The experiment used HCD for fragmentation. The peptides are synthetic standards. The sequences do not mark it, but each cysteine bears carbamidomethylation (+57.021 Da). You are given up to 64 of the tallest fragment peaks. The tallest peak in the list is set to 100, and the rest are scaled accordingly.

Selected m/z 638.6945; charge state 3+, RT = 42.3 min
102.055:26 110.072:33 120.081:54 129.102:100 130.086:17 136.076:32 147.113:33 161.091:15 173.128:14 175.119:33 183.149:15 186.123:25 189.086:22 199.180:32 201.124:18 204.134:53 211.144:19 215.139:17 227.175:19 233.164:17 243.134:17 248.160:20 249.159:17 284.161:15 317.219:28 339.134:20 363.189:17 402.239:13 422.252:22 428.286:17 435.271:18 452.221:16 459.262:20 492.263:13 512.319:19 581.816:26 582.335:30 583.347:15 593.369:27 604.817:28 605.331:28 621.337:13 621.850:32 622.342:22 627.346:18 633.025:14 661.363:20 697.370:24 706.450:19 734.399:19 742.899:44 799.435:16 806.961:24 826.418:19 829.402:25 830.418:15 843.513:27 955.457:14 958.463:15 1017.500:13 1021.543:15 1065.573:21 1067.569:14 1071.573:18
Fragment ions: {"129.102": "y(1)-H2O", "204.134": "y(2)", "742.899": "b(13)²⁺", "147.113": "y(1)", "110.072": "immonium H", "136.076": "immonium Y", "621.850": "y(11)²⁺", "317.219": "y(3)", "604.817": "b(11)²⁺", "593.369": "y(5)", "843.513": "y(7)", "102.055": "immonium E", "186.123": "y(2)-H2O", "806.961": "y(14)²⁺", "422.252": "y(7)²⁺", "189.086": "b(2)", "661.363": "b(12)²⁺", "734.399": "y(13)-NH3²⁺", "706.450": "y(6)", "1071.573": "b(10)", "130.086": "y(1)-NH3", "799.435": "b(14)²⁺", "284.161": "b(3)-H2O", "161.091": "a(2)", "955.457": "b(9)-NH3", "633.025": "parent-NH3³⁺"}
Assignment: TSLKEIGENVHIYLIGK 99%
Modified residues: none
Calculated mass: 1913.0622 Da
Observed mass: 1913.062 Da
Residues whose order the peaks leave open: T1-S2, K4-I6, G7-V10